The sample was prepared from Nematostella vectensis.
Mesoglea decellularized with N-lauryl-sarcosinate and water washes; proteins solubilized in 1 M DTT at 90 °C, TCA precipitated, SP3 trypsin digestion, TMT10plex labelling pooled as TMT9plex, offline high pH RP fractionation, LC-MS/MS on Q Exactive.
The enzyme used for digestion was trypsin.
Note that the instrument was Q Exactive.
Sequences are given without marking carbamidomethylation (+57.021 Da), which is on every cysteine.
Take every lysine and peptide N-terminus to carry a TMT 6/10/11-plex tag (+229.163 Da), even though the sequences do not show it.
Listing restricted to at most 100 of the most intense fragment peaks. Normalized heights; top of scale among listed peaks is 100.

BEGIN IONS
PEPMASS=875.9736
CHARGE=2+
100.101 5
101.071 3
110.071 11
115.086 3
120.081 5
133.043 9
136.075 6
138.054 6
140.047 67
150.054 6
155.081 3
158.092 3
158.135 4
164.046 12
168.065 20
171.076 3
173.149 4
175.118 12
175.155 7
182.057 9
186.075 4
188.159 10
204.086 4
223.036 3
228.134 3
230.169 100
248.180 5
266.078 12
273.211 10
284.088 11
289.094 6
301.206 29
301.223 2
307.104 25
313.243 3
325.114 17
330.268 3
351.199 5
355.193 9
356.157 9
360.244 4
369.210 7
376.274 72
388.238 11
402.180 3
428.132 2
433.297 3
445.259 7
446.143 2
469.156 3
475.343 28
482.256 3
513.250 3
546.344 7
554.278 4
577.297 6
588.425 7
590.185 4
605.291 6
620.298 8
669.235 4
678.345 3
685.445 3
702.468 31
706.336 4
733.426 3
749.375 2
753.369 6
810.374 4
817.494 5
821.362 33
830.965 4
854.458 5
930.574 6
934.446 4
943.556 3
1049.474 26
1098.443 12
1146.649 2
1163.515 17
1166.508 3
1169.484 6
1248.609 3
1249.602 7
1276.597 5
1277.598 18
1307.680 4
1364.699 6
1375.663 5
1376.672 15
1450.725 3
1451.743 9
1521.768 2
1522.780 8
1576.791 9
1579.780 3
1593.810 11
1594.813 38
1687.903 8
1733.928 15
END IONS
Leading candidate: ASGCTDLDNIVK
Probability correct: 99%
Competing matches: nothing close
PTMs: only the fixed ones
Chemical formula: C68[13C]8H129N17[15N]2O25S
Calculated monoisotopic mass: 1749.9337 Da
Precursor error: -0.6 ppm
Intensity explained: 44%
Cleavages seen: 11 of 11
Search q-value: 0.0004
Taxon: Nematostella vectensis
Precursor neutral mass: 1749.933 Da
Fragment matches: 230.169 is intact tag | 376.274 is y1 | 821.362 is b6 | 702.468 is y4 | 301.206 is b1 | 475.343 is y2 | 1049.474 is b8 | 1163.515 is b9 | 388.238 is b2 | 273.211 is a1 | 133.043 is C(cam) immonium | 445.259 is b3 | 588.425 is y3 | 930.574 is y6 | 577.297 is a4 | 605.291 is b4 | 817.494 is y5 | 1276.597 is b10 | 1375.663 is b11 | 934.446 is b7 | 360.244 is a2 | 706.336 is b5 | 685.445 is y4-17 | 1248.609 is a10 | 678.345 is a5 | 1450.725 is y11 | 1146.649 is y8